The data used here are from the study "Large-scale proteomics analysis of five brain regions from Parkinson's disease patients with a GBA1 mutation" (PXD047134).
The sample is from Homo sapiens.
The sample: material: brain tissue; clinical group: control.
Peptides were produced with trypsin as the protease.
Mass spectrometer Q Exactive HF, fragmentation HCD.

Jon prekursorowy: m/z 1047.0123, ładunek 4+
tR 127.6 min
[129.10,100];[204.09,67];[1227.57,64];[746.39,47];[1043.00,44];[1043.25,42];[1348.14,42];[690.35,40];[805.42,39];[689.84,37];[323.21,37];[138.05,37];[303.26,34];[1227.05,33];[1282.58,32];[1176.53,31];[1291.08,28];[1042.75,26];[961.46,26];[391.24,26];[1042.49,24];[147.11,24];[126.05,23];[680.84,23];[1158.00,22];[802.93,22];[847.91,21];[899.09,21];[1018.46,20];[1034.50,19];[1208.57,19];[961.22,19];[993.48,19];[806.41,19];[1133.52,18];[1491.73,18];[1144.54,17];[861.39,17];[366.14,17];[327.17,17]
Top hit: ESKPPKPADEEIGIIQTSTEHTFSEQKDQEPTTDMLK
Confidence: fairly confident, 90%
Other possibilities: -
PTMs: none; Molecular formula: C179H286N46O67S; Monoisotopic mass: 4184.0107 Da; Precursor error: +2.2 ppm; Backbone bonds with an ion: 9 of 36; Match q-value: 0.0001
Explained peaks:
[129.10,100] y1-H2O;[204.09,67] n/a;[1227.57,64] n/a;[746.39,47] b14++;[1043.00,44] precursor-NH3++++ isotope;[1043.25,42] precursor-NH3++++ 2nd isotope;[1348.14,42] n/a;[690.35,40] y6-H2O;[805.42,39] y7;[689.84,37] b13++;[323.21,37] int(KPP);[138.05,37] n/a;[303.26,34] n/a;[1227.05,33] y21++;[1282.58,32] y22-NH3++;[1176.53,31] y20++;[1291.08,28] y22++;[1042.75,26] precursor-NH3++++;[961.46,26] n/a;[391.24,26] y3;[1042.49,24] precursor-H2O++++;[147.11,24] y1;[126.05,23] n/a;[680.84,23] b13-H2O++;[1158.00,22] n/a;[802.93,22] b15++;[847.91,21] n/a;[899.09,21] n/a;[1018.46,20] n/a;[1034.50,19] n/a;[1208.57,19] b11;[961.22,19] n/a;[993.48,19] n/a;[806.41,19] n/a;[1133.52,18] n/a;[1491.73,18] n/a;[1144.54,17] n/a;[861.39,17] n/a;[366.14,17] n/a;[327.17,17] b3-H2O